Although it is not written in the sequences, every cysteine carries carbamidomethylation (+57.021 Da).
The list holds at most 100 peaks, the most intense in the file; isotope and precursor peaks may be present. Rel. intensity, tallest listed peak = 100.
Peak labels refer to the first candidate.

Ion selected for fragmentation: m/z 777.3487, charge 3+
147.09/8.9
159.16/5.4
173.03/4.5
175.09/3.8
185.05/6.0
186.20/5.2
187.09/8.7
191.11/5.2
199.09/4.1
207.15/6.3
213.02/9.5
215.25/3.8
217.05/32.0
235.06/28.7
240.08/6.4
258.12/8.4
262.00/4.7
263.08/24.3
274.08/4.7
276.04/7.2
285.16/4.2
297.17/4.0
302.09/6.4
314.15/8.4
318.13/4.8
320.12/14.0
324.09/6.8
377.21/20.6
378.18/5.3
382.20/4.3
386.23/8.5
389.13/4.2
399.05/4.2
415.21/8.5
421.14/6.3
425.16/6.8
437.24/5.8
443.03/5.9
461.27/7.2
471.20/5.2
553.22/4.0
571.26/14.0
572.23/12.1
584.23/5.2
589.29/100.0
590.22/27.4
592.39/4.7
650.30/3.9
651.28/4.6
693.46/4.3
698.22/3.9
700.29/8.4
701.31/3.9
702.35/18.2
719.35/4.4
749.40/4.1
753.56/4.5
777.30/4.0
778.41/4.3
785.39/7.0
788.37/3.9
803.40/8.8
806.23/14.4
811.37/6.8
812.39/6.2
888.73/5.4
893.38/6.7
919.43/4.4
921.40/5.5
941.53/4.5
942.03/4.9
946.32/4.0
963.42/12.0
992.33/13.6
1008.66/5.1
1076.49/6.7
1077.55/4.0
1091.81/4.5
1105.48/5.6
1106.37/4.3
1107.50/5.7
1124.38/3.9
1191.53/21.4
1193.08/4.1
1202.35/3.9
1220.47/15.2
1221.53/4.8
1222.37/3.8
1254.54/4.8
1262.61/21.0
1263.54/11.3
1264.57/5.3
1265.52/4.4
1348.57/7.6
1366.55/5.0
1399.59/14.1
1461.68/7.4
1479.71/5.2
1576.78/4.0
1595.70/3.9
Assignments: 147.09 is y(1), 276.04 is y(2), 377.21 is y(3), 589.29 is y(5), 702.35 is y(6), 803.40 is y(7), 963.42 is y(8), 1076.49 is y(9), 1191.53 is y(10), 1262.61 is y(11), 1399.59 is y(12), 700.29 is y(12)^2, 941.53 is y(16)^2, 263.08 is b(2), 320.12 is b(3), 1254.54 is b(11), 258.12 is y(2)-18, 571.26 is y(5)-18, 785.39 is y(7)-18, 302.09 is b(3)-18, 235.06 is a(2), 378.18 is y(3) 13C, 590.22 is y(5) 13C, 1077.55 is y(9) 13C, 1263.54 is y(11) 13C
Candidates:
* FDGESFTFHADICTLPDTEK | 0.99
Calculated monoisotopic mass: 2329.0209 Da; Matched intensity: 47%; Backbone bonds with an ion: 14 of 19; Measured neutral mass: 2329.024 Da; Order not fixed by the main ion series: F1-D2, S5-F8, P16-D17

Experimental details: Proteins were digested with trypsin. The fragmentation method was HCD. Fragment m/z values are accurate only to about 0.5.